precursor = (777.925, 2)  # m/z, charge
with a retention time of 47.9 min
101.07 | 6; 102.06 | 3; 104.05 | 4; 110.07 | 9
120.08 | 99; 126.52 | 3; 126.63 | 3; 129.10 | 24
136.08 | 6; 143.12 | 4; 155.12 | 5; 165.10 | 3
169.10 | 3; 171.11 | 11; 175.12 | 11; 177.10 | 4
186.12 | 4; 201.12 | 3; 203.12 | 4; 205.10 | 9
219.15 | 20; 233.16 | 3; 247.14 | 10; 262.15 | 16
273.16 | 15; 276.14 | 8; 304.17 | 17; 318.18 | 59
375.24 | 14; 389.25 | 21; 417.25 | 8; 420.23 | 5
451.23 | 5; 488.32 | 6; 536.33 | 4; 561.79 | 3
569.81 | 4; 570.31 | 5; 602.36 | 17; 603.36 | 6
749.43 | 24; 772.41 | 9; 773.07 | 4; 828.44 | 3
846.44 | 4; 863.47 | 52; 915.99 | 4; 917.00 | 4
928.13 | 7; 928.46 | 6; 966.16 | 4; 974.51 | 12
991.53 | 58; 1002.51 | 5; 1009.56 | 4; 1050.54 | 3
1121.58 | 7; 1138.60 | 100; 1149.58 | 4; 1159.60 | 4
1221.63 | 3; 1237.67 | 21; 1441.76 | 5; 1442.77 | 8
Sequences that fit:
- IGFVFQNFNLLSR - near certain
Elemental formula: C74H111N19O18
Intensity explained: 79%
Bonds covered: 12 of 12
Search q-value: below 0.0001
Organism: Akkermansia muciniphila
Precursor neutral mass: 1553.835 Da
What each peak is: 101.07 immonium Q, 120.08 immonium F, 143.12 a2, 171.11 b2, 175.12 y1, 177.10 int GF-CO, 201.12 int LS, 205.10 int GF, 219.15 int FV-CO, 247.14 int FV, 262.15 y2, 276.14 int FQ, 304.17 int GFV, 318.18 b3, 375.24 y3, 389.25 a4, 417.25 b4, 451.23 int GFVF, 488.32 y4, 569.81 y9²⁺, 570.31 y9²⁺ isotope, 602.36 y5, 749.43 y6, 863.47 y7, 974.51 y8-NH3, 991.53 y8, 1121.58 y9-NH3, 1138.60 y9, 1237.67 y10, 1441.76 y12, 1442.77 y12 isotope

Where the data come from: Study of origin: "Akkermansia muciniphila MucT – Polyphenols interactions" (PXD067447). The sample was obtained from Akkermansia muciniphila ATCC BAA-835. The sample: strain: MucT (ATCC BAA-835); material: cells; medium: basal medium; treatment: vehicle control; time: 12 h. The enzyme used for digestion was trypsin. Note that the data were acquired on Orbitrap Exploris 480 with HCD fragmentation.